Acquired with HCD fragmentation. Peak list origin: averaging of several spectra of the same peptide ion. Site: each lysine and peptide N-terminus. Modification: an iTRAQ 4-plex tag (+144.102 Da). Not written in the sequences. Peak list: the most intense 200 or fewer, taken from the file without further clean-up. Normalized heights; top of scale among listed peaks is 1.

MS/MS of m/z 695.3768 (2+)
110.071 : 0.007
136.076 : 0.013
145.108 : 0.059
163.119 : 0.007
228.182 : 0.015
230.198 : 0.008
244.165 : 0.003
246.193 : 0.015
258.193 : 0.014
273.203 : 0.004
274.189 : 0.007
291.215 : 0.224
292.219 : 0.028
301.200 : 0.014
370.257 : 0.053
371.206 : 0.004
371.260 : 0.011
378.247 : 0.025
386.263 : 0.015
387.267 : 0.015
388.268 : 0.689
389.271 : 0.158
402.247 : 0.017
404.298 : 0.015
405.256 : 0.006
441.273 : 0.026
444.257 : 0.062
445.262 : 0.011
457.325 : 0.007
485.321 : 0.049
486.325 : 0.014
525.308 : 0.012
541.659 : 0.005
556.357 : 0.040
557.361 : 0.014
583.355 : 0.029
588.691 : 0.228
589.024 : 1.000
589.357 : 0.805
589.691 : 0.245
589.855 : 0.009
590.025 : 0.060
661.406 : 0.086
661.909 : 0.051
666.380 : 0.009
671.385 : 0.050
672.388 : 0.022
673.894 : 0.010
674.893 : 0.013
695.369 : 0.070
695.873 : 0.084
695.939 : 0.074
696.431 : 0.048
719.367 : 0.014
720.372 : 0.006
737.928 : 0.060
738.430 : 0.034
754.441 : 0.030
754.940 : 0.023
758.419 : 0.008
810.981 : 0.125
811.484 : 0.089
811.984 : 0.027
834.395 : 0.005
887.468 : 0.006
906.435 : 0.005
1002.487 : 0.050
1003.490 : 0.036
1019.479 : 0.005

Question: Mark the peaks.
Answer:
- 291.22: y1
- 388.27: y2
- 719.37: y5
- 834.40: y6
- 1019.48: y8
- 258.19: b1
- 485.32: b3
- 556.36: b4
- 671.39: b5
- 758.42: b6
- 1002.49: b8
- 273.20: y1-H2O
- 274.19: y1-NH3
- 370.26: y2-H2O
- 230.20: a1
- 457.33: a3
- 695.37: parent^2
- 145.11: intact tag
- 292.22: y1 13C
- 371.26: y2-H2O 13C
- 389.27: y2 13C
- 486.33: b3 13C
- 557.36: b4 13C
- 672.39: b5 13C
- 695.87: parent^2 13C
- 720.37: y5 13C
- 1003.49: b8 13C

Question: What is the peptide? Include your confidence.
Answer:
1) IINADSEDPK (99%)

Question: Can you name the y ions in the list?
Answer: y1, y2, y5, y6 and y8.

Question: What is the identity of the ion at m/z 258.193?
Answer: m/z 258.193 = b1; the first residue (I), charge 1+.